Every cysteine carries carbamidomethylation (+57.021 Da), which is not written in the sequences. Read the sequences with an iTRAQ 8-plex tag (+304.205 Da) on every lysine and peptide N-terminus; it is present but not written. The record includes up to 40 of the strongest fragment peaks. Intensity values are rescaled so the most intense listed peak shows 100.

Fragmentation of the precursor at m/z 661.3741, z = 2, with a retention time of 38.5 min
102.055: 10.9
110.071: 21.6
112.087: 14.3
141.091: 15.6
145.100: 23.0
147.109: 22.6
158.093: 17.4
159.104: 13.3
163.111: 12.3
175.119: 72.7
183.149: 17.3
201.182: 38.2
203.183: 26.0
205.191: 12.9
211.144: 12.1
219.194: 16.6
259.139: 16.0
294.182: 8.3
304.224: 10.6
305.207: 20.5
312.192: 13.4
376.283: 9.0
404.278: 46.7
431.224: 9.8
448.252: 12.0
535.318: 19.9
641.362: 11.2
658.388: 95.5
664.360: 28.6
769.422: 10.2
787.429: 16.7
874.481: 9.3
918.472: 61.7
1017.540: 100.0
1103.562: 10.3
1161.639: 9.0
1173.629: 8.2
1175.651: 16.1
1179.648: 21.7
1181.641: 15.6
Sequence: VMEPLTATR
Match probability: 99%
Alternatives: none found
Calculated monoisotopic mass: 1320.7378 Da
Fragment assignments:
102.055: 10.9 [Imm-E]
110.071: 21.6 [?]
112.087: 14.3 [Imm-R-NH3]
141.091: 15.6 [?]
145.100: 23.0 [?]
147.109: 22.6 [?]
158.093: 17.4 [y1-NH3]
159.104: 13.3 [?]
163.111: 12.3 [?]
175.119: 72.7 [y1]
183.149: 17.3 [internal PL-CO]
201.182: 38.2 [?]
203.183: 26.0 [?]
205.191: 12.9 [?]
211.144: 12.1 [internal PL]
219.194: 16.6 [?]
259.139: 16.0 [y2-NH3]
294.182: 8.3 [internal PLT-H2O]
304.224: 10.6 [?]
305.207: 20.5 [?]
312.192: 13.4 [internal PLT]
376.283: 9.0 [a1]
404.278: 46.7 [b1]
431.224: 9.8 [y4-NH3]
448.252: 12.0 [y4]
535.318: 19.9 [b2]
641.362: 11.2 [y6-NH3]
658.388: 95.5 [y6]
664.360: 28.6 [b3]
769.422: 10.2 [y7-H2O]
787.429: 16.7 [y7]
874.481: 9.3 [?]
918.472: 61.7 [y8]
1017.540: 100.0 [?]
1103.562: 10.3 [?]
1161.639: 9.0 [?]
1173.629: 8.2 [?]
1175.651: 16.1 [?]
1179.648: 21.7 [?]
1181.641: 15.6 [?]

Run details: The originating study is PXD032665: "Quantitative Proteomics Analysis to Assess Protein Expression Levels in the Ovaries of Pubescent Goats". The biological material was derived from Capra hircus. The sample: strain: Anhui white goat; material: ovary; itraq mix: prepubertal and pubertal ovaries. Cleavage enzyme: trypsin. The instrument in this experiment was Q Exactive HF.